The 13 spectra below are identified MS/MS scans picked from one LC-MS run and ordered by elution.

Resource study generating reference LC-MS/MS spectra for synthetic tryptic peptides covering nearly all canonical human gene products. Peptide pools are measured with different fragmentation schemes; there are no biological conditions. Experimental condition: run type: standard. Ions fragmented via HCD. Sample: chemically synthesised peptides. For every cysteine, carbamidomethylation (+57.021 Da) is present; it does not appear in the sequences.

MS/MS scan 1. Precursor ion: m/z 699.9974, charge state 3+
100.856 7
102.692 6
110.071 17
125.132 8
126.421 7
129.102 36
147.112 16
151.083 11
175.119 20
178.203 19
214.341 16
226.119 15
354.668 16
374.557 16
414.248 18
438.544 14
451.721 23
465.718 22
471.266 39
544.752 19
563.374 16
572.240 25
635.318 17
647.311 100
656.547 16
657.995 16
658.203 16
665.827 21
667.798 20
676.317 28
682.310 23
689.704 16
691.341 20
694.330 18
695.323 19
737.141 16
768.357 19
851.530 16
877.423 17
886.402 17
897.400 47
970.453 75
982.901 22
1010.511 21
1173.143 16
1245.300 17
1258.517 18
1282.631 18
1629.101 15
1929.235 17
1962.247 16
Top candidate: ASPAPRGPCGHLECHGPAAR
Estimated confidence: 90%
Modifications: only the fixed ones
Explained intensity: 43%
Measured neutral mass: 2096.970 Da
Interpreted peaks:
| m/z | ion |
|---|---|
| 110.071 | H immonium |
| 175.119 | y1 |
| 226.119 | int GPA |
| 414.248 | y4 |
| 471.266 | y5 |
| 544.752 | b11 2+ |
| 647.311 | y18 3+ |
| 665.827 | b13 2+ |
| 676.317 | y19 3+ |
| 694.330 | precursor-NH3 3+ |
| 768.357 | y7 |
| 877.423 | y16-H2O 2+ |
| 886.402 | y16 2+ |
| 897.400 | y8 |
| 970.453 | y18 2+ |

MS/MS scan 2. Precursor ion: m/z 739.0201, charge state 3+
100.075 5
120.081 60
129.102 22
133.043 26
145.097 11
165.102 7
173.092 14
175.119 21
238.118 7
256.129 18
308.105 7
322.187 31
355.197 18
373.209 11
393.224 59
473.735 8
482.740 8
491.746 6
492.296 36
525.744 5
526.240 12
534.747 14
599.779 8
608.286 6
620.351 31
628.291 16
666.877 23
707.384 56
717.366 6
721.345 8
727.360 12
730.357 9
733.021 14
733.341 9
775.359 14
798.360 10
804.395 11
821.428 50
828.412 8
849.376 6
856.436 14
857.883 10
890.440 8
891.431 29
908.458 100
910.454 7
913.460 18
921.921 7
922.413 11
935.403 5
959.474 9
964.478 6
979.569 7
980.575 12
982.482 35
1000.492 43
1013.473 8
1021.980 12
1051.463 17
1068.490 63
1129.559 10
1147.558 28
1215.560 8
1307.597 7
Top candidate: ATTVKPEEGSFCSNSQVAFR
Estimated confidence: 99%
Modifications: only the fixed ones
Explained intensity: 82%
Measured neutral mass: 2214.038 Da
Interpreted peaks:
| m/z | ion |
|---|---|
| 120.081 | F immonium |
| 133.043 | C(cam) immonium |
| 145.097 | a2 |
| 173.092 | b2 |
| 175.119 | y1 |
| 256.129 | b3-H2O |
| 308.105 | int FC |
| 322.187 | y2 |
| 355.197 | b4-H2O |
| 373.209 | b4 |
| 393.224 | y3 |
| 491.746 | b10-H2O 2+ |
| 492.296 | y4 |
| 525.744 | y9-H2O 2+ |
| 526.240 | y9-NH3 2+ |
| 534.747 | y9 2+ |
| 608.286 | y10 2+ |
| 620.351 | y5 |
| 707.384 | y6 |
| 733.021 | precursor-H2O 3+ |
| 733.341 | precursor-NH3 3+ |
| 798.360 | b15 2+ |
| 804.395 | y7-NH3 |
| 821.428 | y7 |
| 849.376 | y15-NH3 2+ |
| 856.436 | b8 |
| 857.883 | y15 2+ |
| 890.440 | y8-H2O |
| 891.431 | y8-NH3 |
| 908.458 | y8 |
| 913.460 | b9 |
| 921.921 | y16 2+ |
| 982.482 | b10-H2O |
| 1000.492 | b10 |
| 1013.473 | y18-NH3 2+ |
| 1021.980 | y18 2+ |
| 1051.463 | y9-NH3 |
| 1068.490 | y9 |
| 1129.559 | b11-H2O |
| 1147.558 | b11 |
| 1215.560 | y10 |
| 1307.597 | b12 |

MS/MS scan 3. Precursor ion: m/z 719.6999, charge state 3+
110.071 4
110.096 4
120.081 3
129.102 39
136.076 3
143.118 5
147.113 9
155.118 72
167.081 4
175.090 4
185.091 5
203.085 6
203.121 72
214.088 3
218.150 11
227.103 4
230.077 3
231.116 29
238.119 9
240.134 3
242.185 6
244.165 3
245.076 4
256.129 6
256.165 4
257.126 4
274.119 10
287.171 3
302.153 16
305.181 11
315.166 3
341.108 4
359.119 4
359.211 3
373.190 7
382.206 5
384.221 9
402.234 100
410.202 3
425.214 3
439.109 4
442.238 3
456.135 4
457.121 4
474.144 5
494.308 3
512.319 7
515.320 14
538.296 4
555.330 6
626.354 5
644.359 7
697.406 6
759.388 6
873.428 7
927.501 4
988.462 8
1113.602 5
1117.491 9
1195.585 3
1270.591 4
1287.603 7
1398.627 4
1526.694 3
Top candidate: VMAAIKQQGIEDNDELPSAK
Estimated confidence: 99%
Modifications: none
Explained intensity: 72%
Measured neutral mass: 2156.078 Da
Interpreted peaks:
| m/z | ion |
|---|---|
| 129.102 | y1-H2O |
| 147.113 | y1 |
| 167.081 | int PS-H2O |
| 175.090 | int MA-CO |
| 185.091 | int PS |
| 203.085 | int MA |
| 203.121 | a2 |
| 218.150 | y2 |
| 230.077 | int DN |
| 231.116 | b2 |
| 238.119 | int PSA-H2O |
| 242.185 | int IK |
| 245.076 | int ED |
| 256.129 | int PSA |
| 256.165 | int AAI |
| 257.126 | int QQ |
| 287.171 | y3-H2O |
| 302.153 | b3 |
| 305.181 | y3 |
| 341.108 | int EDN-H2O |
| 359.119 | int EDN |
| 373.190 | b4 |
| 384.221 | y4-H2O |
| 402.234 | y4 |
| 442.238 | int KQQG |
| 474.144 | int EDND |
| 515.320 | y5 |
| 626.354 | y6-H2O |
| 644.359 | y6 |
| 759.388 | y7 |
| 873.428 | y8 |
| 927.501 | b9 |
| 988.462 | y9 |
| 1117.491 | y10 |
| 1270.591 | y12-NH3 |
| 1287.603 | y12 |
| 1398.627 | y13-NH3 |
| 1526.694 | y14-NH3 |

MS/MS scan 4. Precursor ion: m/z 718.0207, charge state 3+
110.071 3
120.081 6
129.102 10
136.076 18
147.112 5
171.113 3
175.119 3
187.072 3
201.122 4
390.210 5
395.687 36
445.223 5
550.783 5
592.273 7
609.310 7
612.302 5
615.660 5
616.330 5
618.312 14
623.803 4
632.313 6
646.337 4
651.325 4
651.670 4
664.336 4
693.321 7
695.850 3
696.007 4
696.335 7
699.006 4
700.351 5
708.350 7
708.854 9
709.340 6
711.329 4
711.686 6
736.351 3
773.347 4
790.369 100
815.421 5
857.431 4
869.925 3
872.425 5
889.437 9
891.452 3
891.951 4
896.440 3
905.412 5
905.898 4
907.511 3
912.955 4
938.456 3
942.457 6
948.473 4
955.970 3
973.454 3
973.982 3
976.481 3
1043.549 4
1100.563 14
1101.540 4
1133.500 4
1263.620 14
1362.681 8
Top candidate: SVGKLESNLDGYVPTSDSQR
Estimated confidence: 90%
Modifications: none
Explained intensity: 53%
Measured neutral mass: 2151.040 Da
Interpreted peaks:
| m/z | ion |
|---|---|
| 136.076 | Y immonium |
| 175.119 | y1 |
| 390.210 | y3 |
| 395.687 | y7 2+ |
| 445.223 | y8 2+ |
| 550.783 | b11 2+ |
| 592.273 | y5 |
| 623.803 | b12-NH3 2+ |
| 632.313 | b12 2+ |
| 693.321 | y6 |
| 773.347 | y7-NH3 |
| 790.369 | y7 |
| 815.421 | b8 |
| 889.437 | y8 |
| 1100.563 | b11 |
| 1263.620 | b12 |
| 1362.681 | b13 |

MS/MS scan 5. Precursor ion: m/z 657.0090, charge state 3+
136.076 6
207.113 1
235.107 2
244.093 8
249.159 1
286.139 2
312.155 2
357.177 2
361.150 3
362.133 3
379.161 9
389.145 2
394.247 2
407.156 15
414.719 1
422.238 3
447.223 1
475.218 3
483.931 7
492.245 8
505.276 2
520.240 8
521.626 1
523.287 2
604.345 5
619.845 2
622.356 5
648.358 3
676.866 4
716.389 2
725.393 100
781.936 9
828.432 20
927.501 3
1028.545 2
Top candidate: GDAYIPGGPLTVPGGKGQER
Estimated confidence: 90%
Modifications: none
Explained intensity: 84%
Measured neutral mass: 1968.005 Da
Interpreted peaks:
| m/z | ion |
|---|---|
| 136.076 | Y immonium |
| 207.113 | int AY-CO |
| 235.107 | int AY |
| 244.093 | b3 |
| 379.161 | a4 |
| 389.145 | b4-H2O |
| 407.156 | b4 |
| 414.719 | y8 2+ |
| 422.238 | int PGGPL |
| 492.245 | a5 |
| 520.240 | b5 |
| 523.287 | int PGGPLT |
| 619.845 | y12 2+ |
| 648.358 | y13 2+ |
| 676.866 | y14 2+ |
| 716.389 | y15-H2O 2+ |
| 725.393 | y15 2+ |
| 781.936 | y16 2+ |
| 828.432 | y8 |
| 927.501 | y9 |
| 1028.545 | y10 |

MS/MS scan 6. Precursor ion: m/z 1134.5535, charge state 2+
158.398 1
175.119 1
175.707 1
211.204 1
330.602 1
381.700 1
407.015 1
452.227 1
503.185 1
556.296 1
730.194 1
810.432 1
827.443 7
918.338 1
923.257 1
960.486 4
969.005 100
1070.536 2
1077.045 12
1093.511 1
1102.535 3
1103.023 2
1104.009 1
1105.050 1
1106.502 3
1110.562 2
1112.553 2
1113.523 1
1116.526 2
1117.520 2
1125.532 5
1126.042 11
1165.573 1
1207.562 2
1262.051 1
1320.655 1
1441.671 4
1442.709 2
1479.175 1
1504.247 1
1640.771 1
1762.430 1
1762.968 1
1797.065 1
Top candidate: DTDPSIYRIHAGDVYLYGGR
Estimated confidence: 90%
Modifications: none
Explained intensity: 72%
Measured neutral mass: 2267.092 Da
Interpreted peaks:
| m/z | ion |
|---|---|
| 175.119 | y1 |
| 452.227 | y4 |
| 827.443 | y7 |
| 960.486 | y17-NH3 2+ |
| 969.005 | y17 2+ |
| 1070.536 | y10 |
| 1077.045 | y19 2+ |
| 1126.042 | precursor-NH3 2+ |
| 1320.655 | y12 |
| 1441.671 | b13 |

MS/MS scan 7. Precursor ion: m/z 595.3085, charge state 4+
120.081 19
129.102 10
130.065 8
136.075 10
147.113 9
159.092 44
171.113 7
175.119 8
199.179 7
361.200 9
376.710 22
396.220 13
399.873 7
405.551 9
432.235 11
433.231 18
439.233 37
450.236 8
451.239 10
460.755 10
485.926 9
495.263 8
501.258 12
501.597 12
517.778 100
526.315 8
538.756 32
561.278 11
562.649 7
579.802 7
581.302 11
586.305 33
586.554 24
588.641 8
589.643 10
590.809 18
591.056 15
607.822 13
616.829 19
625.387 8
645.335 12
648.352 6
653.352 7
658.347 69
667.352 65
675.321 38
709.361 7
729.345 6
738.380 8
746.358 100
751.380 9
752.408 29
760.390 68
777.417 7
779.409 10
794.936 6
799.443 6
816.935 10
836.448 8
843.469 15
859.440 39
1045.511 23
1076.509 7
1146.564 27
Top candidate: RRPNLDPANPTTWLANEAWR
Estimated confidence: 99%
Modifications: none
Explained intensity: 62%
Measured neutral mass: 2377.205 Da
Interpreted peaks:
| m/z | ion |
|---|---|
| 159.092 | W immonium |
| 175.119 | y1 |
| 361.200 | y2 |
| 376.710 | b6 2+ |
| 432.235 | y3 |
| 460.755 | b8 2+ |
| 517.778 | b9 2+ |
| 561.278 | y4 |
| 590.809 | precursor-H2O 4+ |
| 591.056 | precursor-NH3 4+ |
| 607.822 | b11-H2O 2+ |
| 616.829 | b11 2+ |
| 658.347 | b12-H2O 2+ |
| 667.352 | b12 2+ |
| 675.321 | y5 |
| 746.358 | y6 |
| 751.380 | b13-H2O 2+ |
| 752.408 | b6 |
| 760.390 | b13 2+ |
| 816.935 | b14 2+ |
| 859.440 | y7 |
| 1045.511 | y8 |
| 1146.564 | y9 |

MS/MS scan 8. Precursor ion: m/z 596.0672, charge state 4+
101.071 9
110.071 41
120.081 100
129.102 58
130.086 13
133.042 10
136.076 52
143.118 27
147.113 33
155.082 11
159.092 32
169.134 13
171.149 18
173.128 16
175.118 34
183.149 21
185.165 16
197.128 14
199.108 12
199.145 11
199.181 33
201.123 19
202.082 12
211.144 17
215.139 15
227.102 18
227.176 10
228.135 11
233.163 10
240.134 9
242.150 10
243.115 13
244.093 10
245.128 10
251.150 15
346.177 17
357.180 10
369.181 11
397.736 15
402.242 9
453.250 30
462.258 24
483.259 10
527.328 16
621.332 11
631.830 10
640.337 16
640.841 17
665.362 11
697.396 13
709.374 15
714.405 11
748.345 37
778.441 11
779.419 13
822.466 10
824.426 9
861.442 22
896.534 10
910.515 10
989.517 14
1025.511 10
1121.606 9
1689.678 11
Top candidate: HRVTSAGLTLQDLQLWCNLR
Estimated confidence: 90%
Modifications: only the fixed ones
Explained intensity: 30%
Measured neutral mass: 2380.240 Da
Interpreted peaks:
| m/z | ion |
|---|---|
| 101.071 | Q immonium |
| 110.071 | H immonium |
| 133.042 | C(cam) immonium |
| 159.092 | W immonium |
| 175.118 | y1 |
| 242.150 | int AGL |
| 357.180 | int LQD |
| 402.242 | y3 |
| 453.250 | b9-H2O 2+ |
| 462.258 | b9 2+ |
| 631.830 | b12-NH3 2+ |
| 640.337 | b12 2+ |
| 640.841 | b12 2+ isotope |
| 709.374 | b7 |
| 748.345 | y5 |
| 822.466 | b8 |
| 861.442 | y6 |
| 989.517 | y7 |

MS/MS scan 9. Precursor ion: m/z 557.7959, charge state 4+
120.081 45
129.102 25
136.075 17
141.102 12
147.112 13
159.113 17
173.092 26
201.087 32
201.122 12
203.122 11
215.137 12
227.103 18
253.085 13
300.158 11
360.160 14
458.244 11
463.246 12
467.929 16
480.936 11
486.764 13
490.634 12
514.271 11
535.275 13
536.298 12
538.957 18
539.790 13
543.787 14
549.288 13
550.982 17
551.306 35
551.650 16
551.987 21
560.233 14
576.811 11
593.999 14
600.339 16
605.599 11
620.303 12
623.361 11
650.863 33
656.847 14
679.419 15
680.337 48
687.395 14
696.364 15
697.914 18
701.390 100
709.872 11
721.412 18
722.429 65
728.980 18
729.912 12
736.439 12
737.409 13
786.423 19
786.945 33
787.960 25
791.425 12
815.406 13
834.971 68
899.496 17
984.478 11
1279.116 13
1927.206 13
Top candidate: AEVMEPGITTELVHFIKGEK
Estimated confidence: 90%
Modifications: none
Explained intensity: 36%
Measured neutral mass: 2227.154 Da
Interpreted peaks:
| m/z | ion |
|---|---|
| 120.081 | F immonium |
| 129.102 | y1-H2O |
| 147.112 | y1 |
| 173.092 | a2 |
| 201.087 | b2 |
| 300.158 | b3 |
| 360.160 | int EVM |
| 467.929 | y12 3+ |
| 560.233 | b5 |
| 600.339 | y10 2+ |
| 650.863 | y11 2+ |
| 701.390 | y12 2+ |
| 721.412 | y6 |
| 834.971 | y15 2+ |
| 899.496 | y16 2+ |

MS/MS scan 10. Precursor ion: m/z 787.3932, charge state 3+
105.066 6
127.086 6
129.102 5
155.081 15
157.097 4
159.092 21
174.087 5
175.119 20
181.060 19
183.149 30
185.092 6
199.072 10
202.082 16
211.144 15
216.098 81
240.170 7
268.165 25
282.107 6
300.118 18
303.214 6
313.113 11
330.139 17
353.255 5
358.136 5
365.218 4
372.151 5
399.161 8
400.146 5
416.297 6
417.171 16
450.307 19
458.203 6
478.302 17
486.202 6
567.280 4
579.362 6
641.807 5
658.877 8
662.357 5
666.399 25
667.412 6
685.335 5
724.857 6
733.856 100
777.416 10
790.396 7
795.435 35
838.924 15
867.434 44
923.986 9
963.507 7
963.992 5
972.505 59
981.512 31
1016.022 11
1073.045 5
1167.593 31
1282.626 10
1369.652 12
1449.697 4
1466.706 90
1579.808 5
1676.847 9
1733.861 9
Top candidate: SQNSPLGPLPSDWWESYLKR
Estimated confidence: 99%
Modifications: none
Explained intensity: 90%
Measured neutral mass: 2359.158 Da
Interpreted peaks:
| m/z | ion |
|---|---|
| 127.086 | int GP-CO |
| 155.081 | int GP |
| 157.097 | int SP-CO |
| 159.092 | W immonium |
| 174.087 | int NS-CO |
| 175.119 | y1 |
| 183.149 | int PL-CO |
| 185.092 | int SP |
| 199.072 | b2-NH3 |
| 202.082 | int NS |
| 211.144 | int PL |
| 216.098 | b2 |
| 268.165 | int PLG |
| 282.107 | int PSD-H2O |
| 300.118 | int PSD |
| 303.214 | y2 |
| 313.113 | b3-NH3 |
| 330.139 | b3 |
| 365.218 | int PLGP |
| 399.161 | b4-H2O |
| 400.146 | b4-NH3 |
| 416.297 | y3 |
| 417.171 | b4 |
| 478.302 | int PLGPL |
| 486.202 | int PSDW |
| 579.362 | y4 |
| 641.807 | y9 2+ |
| 666.399 | y5 |
| 685.335 | y10 2+ |
| 724.857 | y11-H2O 2+ |
| 733.856 | y11 2+ |
| 777.416 | y6-H2O |
| 790.396 | y12 2+ |
| 795.435 | y6 |
| 838.924 | y13 2+ |
| 867.434 | y14 2+ |
| 923.986 | y15 2+ |
| 963.507 | y7-H2O |
| 963.992 | y16-NH3 2+ |
| 972.505 | y16 2+ |
| 981.512 | y7 |
| 1016.022 | y17 2+ |
| 1073.045 | y18 2+ |
| 1167.593 | y8 |
| 1282.626 | y9 |
| 1369.652 | y10 |
| 1449.697 | y11-NH3 |
| 1466.706 | y11 |
| 1579.808 | y12 |
| 1676.847 | y13 |
| 1733.861 | y14 |

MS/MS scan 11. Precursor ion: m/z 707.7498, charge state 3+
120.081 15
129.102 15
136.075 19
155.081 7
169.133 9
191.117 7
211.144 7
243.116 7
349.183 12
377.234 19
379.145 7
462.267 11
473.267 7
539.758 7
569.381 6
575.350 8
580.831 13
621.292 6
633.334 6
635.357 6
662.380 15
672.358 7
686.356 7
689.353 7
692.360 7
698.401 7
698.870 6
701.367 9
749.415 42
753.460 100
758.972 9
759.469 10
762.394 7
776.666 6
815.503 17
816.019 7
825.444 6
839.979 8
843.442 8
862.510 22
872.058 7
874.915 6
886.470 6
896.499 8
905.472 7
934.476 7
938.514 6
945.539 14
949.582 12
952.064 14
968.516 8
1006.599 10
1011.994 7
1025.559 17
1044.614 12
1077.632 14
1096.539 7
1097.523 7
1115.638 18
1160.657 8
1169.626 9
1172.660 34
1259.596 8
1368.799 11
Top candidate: AFCLLLRAVAGPVPSPLALR
Estimated confidence: 99%
Modifications: only the fixed ones
Explained intensity: 48%
Measured neutral mass: 2120.228 Da
Interpreted peaks:
| m/z | ion |
|---|---|
| 120.081 | F immonium |
| 155.081 | int GP |
| 191.117 | a2 |
| 211.144 | int PL |
| 377.234 | y7 2+ |
| 379.145 | b3 |
| 473.267 | b8 2+ |
| 569.381 | y5 |
| 635.357 | b12 2+ |
| 753.460 | y7 |
| 758.972 | y15 2+ |
| 759.469 | y15 2+ isotope |
| 815.503 | y16 2+ |
| 872.058 | y17 2+ |
| 945.539 | b8 |
| 949.582 | y9 |
| 952.064 | y18 2+ |
| 1006.599 | y10 |
| 1044.614 | b9 |
| 1077.632 | y11 |
| 1115.638 | b10 |
| 1172.660 | b11 |
| 1368.799 | b13 |

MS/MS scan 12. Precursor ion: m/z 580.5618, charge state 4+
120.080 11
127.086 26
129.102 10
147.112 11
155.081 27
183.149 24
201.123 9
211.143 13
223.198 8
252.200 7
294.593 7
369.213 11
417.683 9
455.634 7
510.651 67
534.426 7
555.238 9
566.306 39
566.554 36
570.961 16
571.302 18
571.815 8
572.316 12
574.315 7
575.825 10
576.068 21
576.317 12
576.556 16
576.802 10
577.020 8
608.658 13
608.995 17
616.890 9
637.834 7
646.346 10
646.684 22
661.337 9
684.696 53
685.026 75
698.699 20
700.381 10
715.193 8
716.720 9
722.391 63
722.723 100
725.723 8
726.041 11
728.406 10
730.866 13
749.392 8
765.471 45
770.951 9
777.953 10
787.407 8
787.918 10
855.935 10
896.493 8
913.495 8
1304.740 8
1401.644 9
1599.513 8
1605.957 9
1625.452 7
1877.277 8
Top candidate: GPLDLIHLWLHESARVYGDK
Estimated confidence: 90%
Modifications: none
Explained intensity: 54%
Measured neutral mass: 2318.218 Da
Interpreted peaks:
| m/z | ion |
|---|---|
| 127.086 | a2 |
| 129.102 | y1-H2O |
| 147.112 | y1 |
| 155.081 | b2 |
| 566.306 | y19 4+ |
| 566.554 | y19 4+ isotope |
| 570.961 | y14 3+ |
| 576.068 | precursor-H2O 4+ |
| 576.317 | precursor-H2O 4+ isotope |
| 608.658 | y15 3+ |
| 608.995 | y15 3+ isotope |
| 637.834 | y11 2+ |
| 646.346 | y16 3+ |
| 646.684 | y16 3+ isotope |
| 684.696 | y17 3+ |
| 685.026 | y17 3+ isotope |
| 722.391 | y18 3+ |
| 722.723 | y18 3+ isotope |
| 728.406 | b7-H2O |
| 730.866 | y12 2+ |
| 787.407 | y13 2+ |
| 855.935 | y14 2+ |

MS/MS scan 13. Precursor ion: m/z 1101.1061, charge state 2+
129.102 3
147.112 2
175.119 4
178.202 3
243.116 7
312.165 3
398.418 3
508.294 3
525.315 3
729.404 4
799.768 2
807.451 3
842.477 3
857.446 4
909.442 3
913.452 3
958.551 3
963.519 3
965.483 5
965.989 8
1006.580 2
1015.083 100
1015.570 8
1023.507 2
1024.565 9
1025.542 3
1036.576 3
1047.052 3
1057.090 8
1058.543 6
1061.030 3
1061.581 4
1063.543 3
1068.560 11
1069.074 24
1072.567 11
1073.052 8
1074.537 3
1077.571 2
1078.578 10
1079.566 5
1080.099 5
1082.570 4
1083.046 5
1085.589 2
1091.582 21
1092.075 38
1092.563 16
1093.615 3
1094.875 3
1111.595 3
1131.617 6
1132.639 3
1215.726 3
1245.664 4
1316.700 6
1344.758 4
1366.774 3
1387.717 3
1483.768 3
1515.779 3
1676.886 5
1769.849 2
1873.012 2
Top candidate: GDNITSIREFLLLGFPVGPR
Estimated confidence: 90%
Modifications: none
Explained intensity: 31%
Measured neutral mass: 2200.198 Da
Interpreted peaks:
| m/z | ion |
|---|---|
| 175.119 | y1 |
| 312.165 | y3-NH3 |
| 508.294 | y5-NH3 |
| 525.315 | y5 |
| 729.404 | y7 |
| 842.477 | y8 |
| 857.446 | b8 |
| 1006.580 | y18-NH3 2+ |
| 1015.083 | y18 2+ |
| 1215.726 | y11 |
| 1344.758 | y12 |
| 1676.886 | b15 |
| 1873.012 | b17 |